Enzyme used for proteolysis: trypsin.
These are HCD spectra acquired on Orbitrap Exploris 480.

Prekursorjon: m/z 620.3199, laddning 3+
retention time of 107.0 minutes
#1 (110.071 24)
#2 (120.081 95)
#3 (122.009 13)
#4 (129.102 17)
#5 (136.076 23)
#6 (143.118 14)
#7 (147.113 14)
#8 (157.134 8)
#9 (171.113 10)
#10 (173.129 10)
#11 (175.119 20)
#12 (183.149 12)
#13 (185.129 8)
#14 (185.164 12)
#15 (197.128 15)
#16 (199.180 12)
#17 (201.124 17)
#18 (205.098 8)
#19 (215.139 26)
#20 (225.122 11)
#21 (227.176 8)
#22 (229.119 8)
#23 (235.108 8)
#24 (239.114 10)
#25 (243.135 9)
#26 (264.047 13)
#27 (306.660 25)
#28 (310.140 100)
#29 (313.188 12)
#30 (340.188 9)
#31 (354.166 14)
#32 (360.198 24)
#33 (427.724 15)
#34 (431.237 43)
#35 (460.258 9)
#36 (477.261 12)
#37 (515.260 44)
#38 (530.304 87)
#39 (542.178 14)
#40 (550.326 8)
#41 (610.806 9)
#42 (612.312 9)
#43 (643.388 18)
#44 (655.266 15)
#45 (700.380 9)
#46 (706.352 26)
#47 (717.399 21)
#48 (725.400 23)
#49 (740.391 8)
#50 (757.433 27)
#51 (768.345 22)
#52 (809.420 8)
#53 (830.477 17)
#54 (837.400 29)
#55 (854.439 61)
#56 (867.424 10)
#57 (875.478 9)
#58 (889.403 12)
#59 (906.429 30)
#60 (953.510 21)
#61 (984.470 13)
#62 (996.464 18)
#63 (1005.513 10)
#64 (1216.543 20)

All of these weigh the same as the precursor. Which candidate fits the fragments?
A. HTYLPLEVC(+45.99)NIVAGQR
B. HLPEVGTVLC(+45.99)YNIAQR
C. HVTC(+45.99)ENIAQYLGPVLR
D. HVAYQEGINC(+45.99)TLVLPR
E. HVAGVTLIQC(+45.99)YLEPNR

Option A: HTYLPLEVC(+45.99)NIVAGQR. The b and y ion matches total 17 for A, 1 for B, 1 for C, 1 for D and 2 for E.

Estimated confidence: 0.99
Peak identities: {"110.071": "immonium H", "136.076": "immonium Y", "143.118": "VA-CO internal", "171.113": "VA internal", "175.119": "y(1)", "201.124": "EV-CO internal", "215.139": "LE-CO internal", "225.122": "LE-H2O internal", "229.119": "EV internal", "239.114": "b(2)", "243.135": "LE internal", "264.047": "C(+45.99)N internal", "306.660": "b(5)++", "340.188": "PLE internal", "360.198": "y(3)", "427.724": "b(7)++", "431.237": "y(4)", "477.261": "b(8)++", "515.260": "b(4)", "530.304": "y(5)", "612.312": "b(5)", "643.388": "y(6)", "706.352": "b(12)-NH3++", "725.400": "b(6)", "757.433": "y(7)", "854.439": "b(7)", "889.403": "y(8)-NH3", "906.429": "y(8)", "953.510": "b(8)", "1216.543": "b(10)"}